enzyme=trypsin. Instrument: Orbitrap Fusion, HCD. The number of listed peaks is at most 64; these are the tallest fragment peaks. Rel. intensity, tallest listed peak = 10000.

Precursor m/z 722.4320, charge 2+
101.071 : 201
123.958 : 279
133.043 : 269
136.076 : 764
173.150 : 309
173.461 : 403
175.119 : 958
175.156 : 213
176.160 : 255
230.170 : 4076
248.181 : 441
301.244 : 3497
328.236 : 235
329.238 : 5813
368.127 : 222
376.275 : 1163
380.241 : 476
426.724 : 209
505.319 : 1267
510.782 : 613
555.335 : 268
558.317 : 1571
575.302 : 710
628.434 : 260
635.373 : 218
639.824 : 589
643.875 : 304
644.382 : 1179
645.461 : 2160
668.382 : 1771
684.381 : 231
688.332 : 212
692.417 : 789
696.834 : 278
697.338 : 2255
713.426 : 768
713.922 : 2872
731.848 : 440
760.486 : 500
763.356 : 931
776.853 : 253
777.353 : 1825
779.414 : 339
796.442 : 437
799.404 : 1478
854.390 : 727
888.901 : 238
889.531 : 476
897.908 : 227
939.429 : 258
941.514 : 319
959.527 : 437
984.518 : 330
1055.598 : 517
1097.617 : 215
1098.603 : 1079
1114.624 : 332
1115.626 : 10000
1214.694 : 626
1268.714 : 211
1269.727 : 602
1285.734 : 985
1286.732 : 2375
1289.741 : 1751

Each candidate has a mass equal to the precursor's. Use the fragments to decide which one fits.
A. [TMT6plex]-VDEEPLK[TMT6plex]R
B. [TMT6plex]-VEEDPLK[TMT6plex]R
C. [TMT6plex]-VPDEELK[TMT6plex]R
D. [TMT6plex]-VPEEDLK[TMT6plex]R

Choice D, [TMT6plex]-VPEEDLK[TMT6plex]R.

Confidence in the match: 99%
Ions assigned: {"y7": 1115.626, "b1": 329.238, "intact tag": 230.170, "a1": 301.244, "parent-NH3++": 713.922, "y3": 645.461, "y7++": 558.317, "b5": 799.404, "y7-NH3": 1098.603, "y1": 175.119, "parent-H2O++": 713.426, "y4": 760.486, "y5": 889.531, "int. PEEDLK[TMT6plex]": 941.514, "b3": 555.335, "y3-NH3": 628.434, "b4": 684.381, "b7++": 635.373, "y7-H2O": 1097.617}